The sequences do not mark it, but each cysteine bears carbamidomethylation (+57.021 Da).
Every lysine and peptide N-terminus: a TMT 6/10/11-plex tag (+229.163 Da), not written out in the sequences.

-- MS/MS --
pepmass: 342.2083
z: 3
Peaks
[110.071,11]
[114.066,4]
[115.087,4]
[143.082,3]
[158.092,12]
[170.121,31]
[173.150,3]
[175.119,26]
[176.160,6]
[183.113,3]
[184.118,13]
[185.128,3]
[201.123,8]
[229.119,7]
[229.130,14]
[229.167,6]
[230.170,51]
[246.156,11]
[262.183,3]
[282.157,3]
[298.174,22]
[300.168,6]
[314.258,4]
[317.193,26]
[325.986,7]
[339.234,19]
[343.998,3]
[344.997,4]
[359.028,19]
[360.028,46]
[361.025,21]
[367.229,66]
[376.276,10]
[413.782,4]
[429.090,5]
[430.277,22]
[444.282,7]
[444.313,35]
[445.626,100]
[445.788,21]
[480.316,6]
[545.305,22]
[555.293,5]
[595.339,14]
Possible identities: {"HLDLAAR": "almost certain"}
Modified residues: only the fixed ones; Matched intensity: 51%; Bond coverage: 6 of 6; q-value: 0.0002; Measured neutral mass: 1023.603 Da
What each peak is: 110.071: immonium H, 115.087: internal AA-CO, 143.082: internal AA, 158.092: y(1)-NH3, 175.119: y(1), 184.118: b(1)^2, 185.128: internal LA, 201.123: internal LD-CO, 229.119: internal LD, 229.130: y(2)-NH3, 230.170: cleaved tag, 246.156: y(2), 298.174: b(3)^2, 300.168: y(3)-NH3, 317.193: y(3), 339.234: a(1), 367.229: b(1), 430.277: y(4), 480.316: b(2), 545.305: y(5), 595.339: b(3)

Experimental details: The origin of the sample is Rattus norvegicus. The study asks how glucose stimulation changes protein phosphorylation and kinase activity over time in insulin-secreting rat beta-cells. INS-1E cells were exposed to high glucose (16.7 mM) or kept at low glucose (2.5 mM) for 5, 30 and 60 min. Samples were TMT10plex-multiplexed, so each run holds several conditions, and both phospho-enriched and non-enriched fractions were analysed. RIPA lysis, TCEP reduction, iodoacetamide alkylation, methanol/chloroform precipitation, trypsin/LysC digestion, TMT10plex labelling and pooling, TiO2 phosphopeptide enrichment; nano RP-LC MS/MS on an LTQ Orbitrap Elite with C18 PepMap columns. Sample conditions: strain: INS-1E; material: cell lysate; medium: Krebs-Ringer bicarbonate HEPES buffer; multiplexed conditions: high glucose 16.7 mM and low glucose 2.5 mM at 5, 30 and 60 min. Proteolysis: trypsin. Which instrument? LTQ Orbitrap Elite.